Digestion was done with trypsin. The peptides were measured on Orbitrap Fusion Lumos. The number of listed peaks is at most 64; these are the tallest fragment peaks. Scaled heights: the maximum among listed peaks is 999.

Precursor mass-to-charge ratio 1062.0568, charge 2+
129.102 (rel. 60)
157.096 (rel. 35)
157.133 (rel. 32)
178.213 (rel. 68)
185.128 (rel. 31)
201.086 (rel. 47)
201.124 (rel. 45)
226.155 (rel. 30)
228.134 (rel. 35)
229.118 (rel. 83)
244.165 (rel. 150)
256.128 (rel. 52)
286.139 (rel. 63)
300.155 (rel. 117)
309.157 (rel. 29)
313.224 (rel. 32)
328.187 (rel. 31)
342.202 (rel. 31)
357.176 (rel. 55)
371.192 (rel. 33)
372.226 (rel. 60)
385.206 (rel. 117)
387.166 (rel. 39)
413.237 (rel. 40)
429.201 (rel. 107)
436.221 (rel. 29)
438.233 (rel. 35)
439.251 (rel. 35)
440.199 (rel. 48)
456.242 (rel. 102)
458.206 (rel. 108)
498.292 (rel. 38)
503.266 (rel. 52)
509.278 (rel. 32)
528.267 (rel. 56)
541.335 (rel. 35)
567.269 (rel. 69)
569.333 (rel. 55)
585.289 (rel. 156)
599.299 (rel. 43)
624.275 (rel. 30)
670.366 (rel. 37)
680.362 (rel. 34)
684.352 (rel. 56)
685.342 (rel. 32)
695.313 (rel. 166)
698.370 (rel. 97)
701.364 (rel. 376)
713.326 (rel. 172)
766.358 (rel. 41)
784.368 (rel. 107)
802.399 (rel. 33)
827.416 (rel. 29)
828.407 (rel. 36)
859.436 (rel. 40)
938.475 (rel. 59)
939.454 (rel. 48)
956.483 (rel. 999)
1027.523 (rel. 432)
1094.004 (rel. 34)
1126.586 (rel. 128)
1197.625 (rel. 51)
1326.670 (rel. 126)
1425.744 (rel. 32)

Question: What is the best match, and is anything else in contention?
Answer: {"GVIDLAEVEAVAPGTPTMGAPK": "secure"}

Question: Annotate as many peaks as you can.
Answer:
956.483	y10
1027.523	y11
701.364	y7
244.165	y2
1126.586	y12
1326.670	y14
300.155	internal-DLA
385.206	b4
458.206	internal-PTMGA
698.370	b7
229.118	internal-ID
129.102	a2
372.226	y4
938.475	y10-18
684.352	y7-17
569.333	b6
357.176	internal-GTPT
503.266	y5
256.128	internal-PGT
1197.625	y13
939.454	y10-17
201.086	internal-AE
201.124	internal-ID-28
859.436	y9
413.237	internal-IDLA
387.166	internal-PTMG
498.292	b5
157.096	b2
541.335	a6
680.362	b7-18
371.192	internal-EAVA
802.399	y8
1425.744	y15
157.133	internal-LA-28
328.187	internal-VID
185.128	internal-LA
342.202	internal-IDL
226.155	y2-18

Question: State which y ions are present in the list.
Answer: y2, y4, y5, y7, y8, y9, y10, y11, y12, y13, y14 and y15.

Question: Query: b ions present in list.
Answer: b2, b4, b5, b6 and b7.

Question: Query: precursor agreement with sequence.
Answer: Computed m/z 1062.0563, giving +0.5 ppm error.